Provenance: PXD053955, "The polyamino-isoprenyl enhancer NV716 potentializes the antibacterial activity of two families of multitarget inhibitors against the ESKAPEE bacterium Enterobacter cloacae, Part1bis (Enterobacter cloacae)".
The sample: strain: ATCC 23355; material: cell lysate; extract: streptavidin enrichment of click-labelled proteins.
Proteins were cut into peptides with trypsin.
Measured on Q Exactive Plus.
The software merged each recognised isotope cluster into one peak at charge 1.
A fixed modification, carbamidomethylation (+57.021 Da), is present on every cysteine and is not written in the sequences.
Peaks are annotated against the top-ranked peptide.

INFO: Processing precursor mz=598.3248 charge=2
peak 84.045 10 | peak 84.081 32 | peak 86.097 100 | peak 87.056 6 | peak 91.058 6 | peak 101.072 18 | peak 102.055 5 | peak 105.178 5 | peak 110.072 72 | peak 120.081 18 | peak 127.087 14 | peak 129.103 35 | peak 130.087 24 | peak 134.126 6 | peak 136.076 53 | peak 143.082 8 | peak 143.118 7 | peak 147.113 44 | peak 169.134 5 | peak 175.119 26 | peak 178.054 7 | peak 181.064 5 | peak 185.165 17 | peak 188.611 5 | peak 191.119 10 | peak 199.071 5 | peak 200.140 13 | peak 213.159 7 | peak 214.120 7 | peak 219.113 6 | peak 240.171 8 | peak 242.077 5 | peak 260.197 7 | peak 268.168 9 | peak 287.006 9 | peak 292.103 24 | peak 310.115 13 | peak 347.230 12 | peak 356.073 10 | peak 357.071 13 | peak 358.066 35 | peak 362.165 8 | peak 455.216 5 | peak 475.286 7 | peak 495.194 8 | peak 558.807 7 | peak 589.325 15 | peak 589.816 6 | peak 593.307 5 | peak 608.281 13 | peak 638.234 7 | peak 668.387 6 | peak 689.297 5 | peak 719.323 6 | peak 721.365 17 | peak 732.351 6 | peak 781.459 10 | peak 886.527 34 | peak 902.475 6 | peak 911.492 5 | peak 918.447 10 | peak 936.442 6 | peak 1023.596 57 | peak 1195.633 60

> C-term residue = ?
Lysine (K)

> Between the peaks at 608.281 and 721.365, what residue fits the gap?
Gap: 113.084 | Match: leucine or isoleucine (L/I) | Residue mass: 113.084

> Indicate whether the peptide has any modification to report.
No, there is none to report.

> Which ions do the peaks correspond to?
147.113: y1 +K
260.197: y2 +I
347.230: y3 +S
475.286: y4 +Q
886.527: y8
1023.596: y9 +H
310.115: b3 +GDH
495.194: b5 +GQ
608.281: b6 +L
721.365: b7 +I
936.442: b9 +QS
129.103: y1-H2O
130.087: y1-NH3
292.103: b3-H2O
918.447: b9-H2O
589.325: precursor-H2O++
589.816: precursor-NH3++
84.045: Q-NH3 immonium
84.081: K-NH3 immonium
86.097: L/I immonium
101.072: Q immonium
110.072: H immonium

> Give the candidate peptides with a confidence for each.
GDHGQLIQSIK - secure

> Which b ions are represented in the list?
b3, b5, b6, b7 and b9.

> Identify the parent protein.
MBL fold metallo-hydrolase (TUM16652_04890, A0ABD0BK75), residues 166 to 176; it is shared, with other genes numbering 10.

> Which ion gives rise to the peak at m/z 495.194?
The peak at m/z 495.194 belongs to b5, i.e. the first 5 residues (GDHGQ), charge 1+.